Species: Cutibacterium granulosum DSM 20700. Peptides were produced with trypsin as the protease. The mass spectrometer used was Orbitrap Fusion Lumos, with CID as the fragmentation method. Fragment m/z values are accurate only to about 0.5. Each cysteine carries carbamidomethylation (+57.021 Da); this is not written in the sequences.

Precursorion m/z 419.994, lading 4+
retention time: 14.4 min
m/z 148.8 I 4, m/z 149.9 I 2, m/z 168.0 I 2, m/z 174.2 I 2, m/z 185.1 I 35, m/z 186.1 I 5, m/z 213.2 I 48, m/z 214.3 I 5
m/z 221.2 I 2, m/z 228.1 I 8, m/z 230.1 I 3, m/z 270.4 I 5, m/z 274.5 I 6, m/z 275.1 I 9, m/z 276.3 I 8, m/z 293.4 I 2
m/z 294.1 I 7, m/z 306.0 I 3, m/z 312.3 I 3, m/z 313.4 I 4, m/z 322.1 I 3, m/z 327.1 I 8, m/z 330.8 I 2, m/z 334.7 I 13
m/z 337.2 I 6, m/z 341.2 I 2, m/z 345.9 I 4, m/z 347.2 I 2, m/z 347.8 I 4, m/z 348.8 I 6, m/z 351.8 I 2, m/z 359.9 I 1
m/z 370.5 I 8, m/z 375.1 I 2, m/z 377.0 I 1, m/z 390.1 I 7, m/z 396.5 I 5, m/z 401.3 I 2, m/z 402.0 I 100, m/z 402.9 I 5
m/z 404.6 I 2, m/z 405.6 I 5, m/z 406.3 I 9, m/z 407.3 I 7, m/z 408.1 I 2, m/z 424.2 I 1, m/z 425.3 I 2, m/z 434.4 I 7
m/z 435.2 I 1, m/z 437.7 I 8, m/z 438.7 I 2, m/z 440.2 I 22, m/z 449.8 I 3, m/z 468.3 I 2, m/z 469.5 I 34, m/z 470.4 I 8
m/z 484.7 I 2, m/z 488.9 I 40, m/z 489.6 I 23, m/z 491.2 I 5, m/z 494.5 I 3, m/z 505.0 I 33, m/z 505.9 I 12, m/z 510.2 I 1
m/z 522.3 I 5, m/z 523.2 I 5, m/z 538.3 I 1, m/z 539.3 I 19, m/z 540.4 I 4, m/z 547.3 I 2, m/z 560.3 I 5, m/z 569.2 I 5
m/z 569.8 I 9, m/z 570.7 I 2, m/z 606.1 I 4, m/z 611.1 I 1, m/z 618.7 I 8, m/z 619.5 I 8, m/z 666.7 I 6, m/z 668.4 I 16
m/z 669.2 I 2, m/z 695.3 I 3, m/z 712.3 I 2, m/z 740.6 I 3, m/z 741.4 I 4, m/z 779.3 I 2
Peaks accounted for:
y8++: 469.5
y9++ +A: 505.0
y10++ +E: 569.8
y13+++ +VQV: 488.9
b2+ +IV: 213.2
b3+ +V: 312.3
b4+ +Q: 440.2
b5+ +V: 539.3
b6+ +E: 668.4
b6++: 334.7
b7++ +A: 370.5
a2+: 185.1
b5+ M+1: 540.4
b6+ M+1: 669.2
Proposed sequence: IVVQVEAANSKPHKR(+0.98)
Est. probability: 60%
Close rivals: IVVQVEAAN(+0.98)SKPHKR - 15%; IVVQ(+0.98)VEAANSKPHKR - 10%
Source protein: Ribosome maturation factor RimP (rimP, U1GB16)
Organism: Cutibacterium granulosum